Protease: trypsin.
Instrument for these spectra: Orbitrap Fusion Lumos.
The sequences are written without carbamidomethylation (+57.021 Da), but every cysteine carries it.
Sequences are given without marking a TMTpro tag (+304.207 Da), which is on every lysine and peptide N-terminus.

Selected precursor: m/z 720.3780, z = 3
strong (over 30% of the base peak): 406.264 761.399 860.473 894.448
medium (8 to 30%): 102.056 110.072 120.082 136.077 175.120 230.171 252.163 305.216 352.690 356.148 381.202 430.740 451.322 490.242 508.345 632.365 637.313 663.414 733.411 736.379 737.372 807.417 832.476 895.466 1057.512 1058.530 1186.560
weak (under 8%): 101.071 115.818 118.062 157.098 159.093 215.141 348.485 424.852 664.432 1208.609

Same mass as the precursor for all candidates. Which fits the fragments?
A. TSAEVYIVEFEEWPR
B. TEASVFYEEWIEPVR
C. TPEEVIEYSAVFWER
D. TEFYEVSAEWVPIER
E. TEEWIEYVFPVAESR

C.

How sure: 0.90
Assigned peaks: 102.06 is imm(E), 120.08 is imm(F), 136.08 is imm(Y), 159.09 is imm(W), 175.12 is y1, 305.22 is tag ion, 356.15 is int PEE, 406.26 is b1, 490.24 is y3, 632.37 is b3, 637.31 is y4, 733.41 is a4, 736.38 is y5, 761.40 is b4, 807.42 is y6, 832.48 is a5, 860.47 is b5, 894.45 is y7, 1057.51 is y8, 1186.56 is y9